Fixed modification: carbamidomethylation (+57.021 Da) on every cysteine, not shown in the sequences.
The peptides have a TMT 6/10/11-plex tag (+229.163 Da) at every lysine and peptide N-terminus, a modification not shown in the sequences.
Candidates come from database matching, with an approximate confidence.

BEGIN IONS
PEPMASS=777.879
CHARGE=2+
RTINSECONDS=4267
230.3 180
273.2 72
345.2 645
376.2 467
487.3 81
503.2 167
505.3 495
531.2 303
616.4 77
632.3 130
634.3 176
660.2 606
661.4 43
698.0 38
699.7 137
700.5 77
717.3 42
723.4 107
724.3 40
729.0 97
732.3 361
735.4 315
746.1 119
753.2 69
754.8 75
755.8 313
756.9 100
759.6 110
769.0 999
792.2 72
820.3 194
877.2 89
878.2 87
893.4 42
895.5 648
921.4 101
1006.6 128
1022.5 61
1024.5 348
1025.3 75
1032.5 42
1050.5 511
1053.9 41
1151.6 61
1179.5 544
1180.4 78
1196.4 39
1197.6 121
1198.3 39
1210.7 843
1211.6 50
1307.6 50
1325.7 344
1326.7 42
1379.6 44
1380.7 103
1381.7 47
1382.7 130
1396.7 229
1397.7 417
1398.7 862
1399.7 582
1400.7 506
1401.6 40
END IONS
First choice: DWECTEEK - firm
Elemental formula: C61[13C]8H105N13[15N]2O23S
Theoretical neutral mass: 1553.7438 Da
Taxon: Paratrimastix pyriformis
Precursor neutral mass: 1553.743 Da
Order taken from the database: none
Identified fragments:
  345.2 b1
  376.2 y1
  487.3 y2-H2O
  503.2 a2
  505.3 y2
  531.2 b2
  616.4 y3-H2O
  632.3 a3
  634.3 y3
  660.2 b3
  661.4 b3+i
  717.3 y4-H2O
  735.4 y4
  769.0 precursor-H2O^2
  820.3 b4
  893.4 a5
  895.5 y5
  921.4 b5
  1022.5 a6
  1024.5 y6
  1025.3 y6+i
  1032.5 b6-H2O
  1050.5 b6
  1151.6 a7
  1179.5 b7
  1180.4 b7+i
  1210.7 y7
  1211.6 y7+i

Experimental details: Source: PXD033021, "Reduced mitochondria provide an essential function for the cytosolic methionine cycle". Source species: Paratrimastix pyriformis. The proteins underwent trypsin digestion. The peptide ions were fragmented by CID; the mass spectrometer was Orbitrap Fusion. Fragment tolerance: 0.5 m/z.